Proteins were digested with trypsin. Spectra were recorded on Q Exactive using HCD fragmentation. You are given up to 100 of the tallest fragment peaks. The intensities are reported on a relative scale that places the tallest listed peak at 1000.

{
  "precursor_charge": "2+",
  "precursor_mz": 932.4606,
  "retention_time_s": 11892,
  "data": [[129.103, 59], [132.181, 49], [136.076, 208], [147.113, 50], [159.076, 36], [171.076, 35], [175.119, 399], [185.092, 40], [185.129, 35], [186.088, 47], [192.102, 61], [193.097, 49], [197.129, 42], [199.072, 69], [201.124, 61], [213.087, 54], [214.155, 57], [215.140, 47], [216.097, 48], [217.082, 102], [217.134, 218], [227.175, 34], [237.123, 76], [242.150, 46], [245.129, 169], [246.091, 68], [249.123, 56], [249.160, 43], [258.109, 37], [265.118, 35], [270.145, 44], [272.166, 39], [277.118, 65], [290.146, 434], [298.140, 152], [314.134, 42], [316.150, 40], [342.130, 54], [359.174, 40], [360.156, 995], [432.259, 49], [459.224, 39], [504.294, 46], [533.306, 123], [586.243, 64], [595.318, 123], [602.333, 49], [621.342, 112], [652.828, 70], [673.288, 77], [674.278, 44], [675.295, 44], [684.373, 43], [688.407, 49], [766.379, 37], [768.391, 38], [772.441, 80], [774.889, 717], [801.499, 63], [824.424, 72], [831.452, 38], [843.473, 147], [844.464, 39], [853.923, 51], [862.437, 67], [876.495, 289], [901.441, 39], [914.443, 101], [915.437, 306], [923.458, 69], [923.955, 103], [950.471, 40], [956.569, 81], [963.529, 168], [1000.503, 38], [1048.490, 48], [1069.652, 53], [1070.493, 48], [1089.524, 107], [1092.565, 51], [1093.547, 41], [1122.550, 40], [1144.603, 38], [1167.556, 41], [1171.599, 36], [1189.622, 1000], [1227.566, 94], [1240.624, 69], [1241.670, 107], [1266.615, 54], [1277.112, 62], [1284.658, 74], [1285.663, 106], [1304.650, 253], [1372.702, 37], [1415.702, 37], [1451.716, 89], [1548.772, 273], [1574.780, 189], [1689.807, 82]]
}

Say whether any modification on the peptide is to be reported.
Yes, record deamidation on N1.

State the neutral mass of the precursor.
With 1.00728 as the proton mass, (m/z − 1.00728) × 2 = 1862.907 Da.

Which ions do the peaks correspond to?
y1 +R 175.119, y4 +SGL 432.259, y5 +T 533.306, y8 +PFV 876.495, y9 +S 963.529, y10 +E 1092.565, y11 +P 1189.622, y11++ 595.318, y12 +D 1304.650, y12++ 652.828, y13 +F 1451.716, y14 +P 1548.772, y14++ 774.889, y15++ +V 824.424, b2 +N[Deamidated]T 217.082, b3 +V 316.150, b6 +PFD 675.295, b16 1689.807, y14-NH3++ 766.379, b2-H2O 199.072, b3-H2O 298.140, p-H2O++ 923.458, p-NH3++ 923.955, internal-SP 185.092, internal-VP 197.129, internal-TV 201.124, internal-DP 213.087, internal-PF-CO 217.134, internal-PF 245.129, internal-PES 314.134, internal-DPE 342.130, internal-PFD 360.156, internal-VPFD 459.224, internal-PFDPES 673.288

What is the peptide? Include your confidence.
{"N[Deamidated]TVPFDPESPFVTSGLR": "98%"}

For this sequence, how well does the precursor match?
The m/z calculates to 932.4598, so the error is +0.9 ppm.

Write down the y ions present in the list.
y1, y4, y5, y8, y9, y10, y11, y12, y13, y14 and y15.

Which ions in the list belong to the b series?
b2, b3, b6 and b16.

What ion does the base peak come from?
The signal at m/z 1189.622 is annotated y11: the last 11 residues (PESPFVTSGLR), charge 1+.